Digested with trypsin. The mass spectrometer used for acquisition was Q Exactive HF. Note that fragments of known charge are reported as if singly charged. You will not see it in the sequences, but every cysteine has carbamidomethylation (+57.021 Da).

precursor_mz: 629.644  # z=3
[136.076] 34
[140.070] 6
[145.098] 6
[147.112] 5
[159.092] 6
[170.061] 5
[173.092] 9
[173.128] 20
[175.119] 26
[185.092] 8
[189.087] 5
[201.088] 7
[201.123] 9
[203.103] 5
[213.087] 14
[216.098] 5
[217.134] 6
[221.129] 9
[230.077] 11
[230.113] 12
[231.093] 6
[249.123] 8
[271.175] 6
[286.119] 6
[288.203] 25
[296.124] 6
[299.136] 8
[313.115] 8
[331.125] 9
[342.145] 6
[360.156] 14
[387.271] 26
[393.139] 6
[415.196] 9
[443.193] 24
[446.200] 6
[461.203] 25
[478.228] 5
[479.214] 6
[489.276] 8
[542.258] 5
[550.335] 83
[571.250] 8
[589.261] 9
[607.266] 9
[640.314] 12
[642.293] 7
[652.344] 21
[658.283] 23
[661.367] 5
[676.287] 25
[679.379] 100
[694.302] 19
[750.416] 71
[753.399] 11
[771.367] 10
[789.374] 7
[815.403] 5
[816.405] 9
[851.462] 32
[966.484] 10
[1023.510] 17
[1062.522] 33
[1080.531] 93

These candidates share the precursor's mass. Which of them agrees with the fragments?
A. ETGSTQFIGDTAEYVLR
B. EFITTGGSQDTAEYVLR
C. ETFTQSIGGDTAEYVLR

Answer: C
b and y ion matches: 10 for A, 8 for B and 13 for C.

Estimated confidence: 0.99
Interpreted peaks:
ion	m/z
immonium Y	136.08
int(TA-CO)	145.10
int(TA)	173.09
int(SI-CO)	173.13
y1	175.12
int(AE)	201.09
int(SI)	201.12
a2	203.10
b2-H2O	213.09
int(QS)	216.10
int(TF-CO)	221.13
int(GGD)	230.08
int(TQ)	230.11
int(TF)	249.12
y2-NH3	271.18
y2	288.20
int(GGDT)	331.13
b3-H2O	360.16
y3	387.27
b4-H2O	461.20
int(TFTQ)	478.23
b4	479.21
y4	550.34
b5-H2O	589.26
b5	607.27
y5-H2O	661.37
b6-H2O	676.29
y5	679.38
b6	694.30
y6	750.42
b7-H2O	789.37
y7	851.46
y8	966.48
y9	1023.51
y10-H2O	1062.52
y10	1080.53